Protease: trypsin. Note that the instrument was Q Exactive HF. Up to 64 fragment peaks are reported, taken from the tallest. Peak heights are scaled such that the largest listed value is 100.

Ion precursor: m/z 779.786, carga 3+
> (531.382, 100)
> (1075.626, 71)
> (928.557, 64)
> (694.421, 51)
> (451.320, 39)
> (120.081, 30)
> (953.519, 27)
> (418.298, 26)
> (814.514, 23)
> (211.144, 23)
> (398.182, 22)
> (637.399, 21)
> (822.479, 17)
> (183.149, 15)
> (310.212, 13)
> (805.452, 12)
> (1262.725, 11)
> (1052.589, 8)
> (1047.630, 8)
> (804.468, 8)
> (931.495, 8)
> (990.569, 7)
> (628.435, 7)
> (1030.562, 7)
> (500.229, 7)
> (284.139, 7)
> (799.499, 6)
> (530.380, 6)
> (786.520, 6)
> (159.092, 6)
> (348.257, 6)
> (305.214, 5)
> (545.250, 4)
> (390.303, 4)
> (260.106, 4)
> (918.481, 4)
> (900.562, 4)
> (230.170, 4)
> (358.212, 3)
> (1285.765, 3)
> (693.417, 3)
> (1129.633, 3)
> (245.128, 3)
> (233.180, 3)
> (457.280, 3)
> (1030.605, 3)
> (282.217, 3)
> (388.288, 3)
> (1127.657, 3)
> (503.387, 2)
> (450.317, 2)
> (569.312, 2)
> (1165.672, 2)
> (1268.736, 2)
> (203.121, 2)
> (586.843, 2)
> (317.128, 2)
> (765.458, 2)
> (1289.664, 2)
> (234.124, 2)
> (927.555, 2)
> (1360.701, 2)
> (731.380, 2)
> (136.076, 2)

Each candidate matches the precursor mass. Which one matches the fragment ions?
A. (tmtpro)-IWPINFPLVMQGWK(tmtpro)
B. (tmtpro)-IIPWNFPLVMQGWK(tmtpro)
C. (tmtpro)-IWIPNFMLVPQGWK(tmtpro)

Selected: B, (tmtpro)-IIPWNFPLVMQGWK(tmtpro).

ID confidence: 0.99
Identified fragments: 451.32 (y(1) +K(tmtpro)), 637.40 (y(2) +W), 694.42 (y(3) +G), 822.48 (y(4) +Q), 953.52 (y(5) +M), 1052.59 (y(6) +V), 1165.67 (y(7) +L), 1262.73 (y(8) +P), 418.30 (b(1) +(tmtpro)-I), 531.38 (b(2) +I), 628.44 (b(3) +P), 814.51 (b(4) +W), 928.56 (b(5) +N), 1075.63 (b(6) +F), 1285.77 (b(8) +PL), 804.47 (y(4)-H2O), 805.45 (y(4)-NH3), 1268.74 (b(8)-NH3), 390.30 (a(1)), 503.39 (a(2)), 786.52 (a(4)), 900.56 (a(5)), 1047.63 (a(6)), 183.15 (internal IP-CO), 211.14 (internal IP), 245.13 (internal FP), 260.11 (internal MQ), 284.14 (internal PW), 310.21 (internal PLV), 317.13 (internal MQG), 358.21 (internal FPL), 398.18 (internal PWN), 457.28 (internal FPLV), 545.25 (internal PWNF), 569.31 (internal PLVMQ), 120.08 (imm(F)), 159.09 (imm(W)), 305.21 (intact tag)